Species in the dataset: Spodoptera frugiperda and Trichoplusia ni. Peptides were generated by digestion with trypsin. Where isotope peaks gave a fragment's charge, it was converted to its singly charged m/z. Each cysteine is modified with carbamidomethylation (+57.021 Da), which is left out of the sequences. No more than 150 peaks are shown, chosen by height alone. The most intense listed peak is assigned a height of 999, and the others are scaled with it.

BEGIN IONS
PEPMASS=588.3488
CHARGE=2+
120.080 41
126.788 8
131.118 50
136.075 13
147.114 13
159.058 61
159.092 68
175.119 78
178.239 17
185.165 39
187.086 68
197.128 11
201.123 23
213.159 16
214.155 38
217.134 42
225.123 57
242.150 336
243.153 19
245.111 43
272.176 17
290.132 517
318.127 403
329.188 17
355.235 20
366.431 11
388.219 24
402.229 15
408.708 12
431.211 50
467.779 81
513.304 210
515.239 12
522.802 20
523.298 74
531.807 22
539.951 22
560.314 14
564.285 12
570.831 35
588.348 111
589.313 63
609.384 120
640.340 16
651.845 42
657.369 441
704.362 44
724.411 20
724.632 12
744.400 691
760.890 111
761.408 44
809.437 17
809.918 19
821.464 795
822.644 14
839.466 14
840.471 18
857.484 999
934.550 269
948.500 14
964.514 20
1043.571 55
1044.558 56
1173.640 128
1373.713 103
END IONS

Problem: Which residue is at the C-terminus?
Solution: That is arginine (R).

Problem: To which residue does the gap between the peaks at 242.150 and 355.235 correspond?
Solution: The observed gap, 113.085, agrees with the residue mass of leucine or isoleucine (L/I), 113.084.

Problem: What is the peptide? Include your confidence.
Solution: IQLPDHLLAR
Confidence: 0.99

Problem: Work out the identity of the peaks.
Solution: 175.12 y1 +R, 609.38 y5, 724.41 y6 +D, 821.46 y7 +P, 934.55 y8 +L, 467.78 y8^2+, 531.81 y9^2+ +Q, 242.15 b2 +IQ, 355.24 b3 +L, 402.23 y7-H2O^2+, 522.80 y9-H2O^2+, 523.30 y9-NH3^2+, 225.12 b2-NH3, 214.16 a2, 588.35 precursor^2+, 243.15 b2 iso1

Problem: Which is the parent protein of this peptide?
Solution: Protein detached (LOC118277991, A0A9R0E073, Spodoptera frugiperda), residues 3323 to 3332 (not unique: other genes encoding it, 2).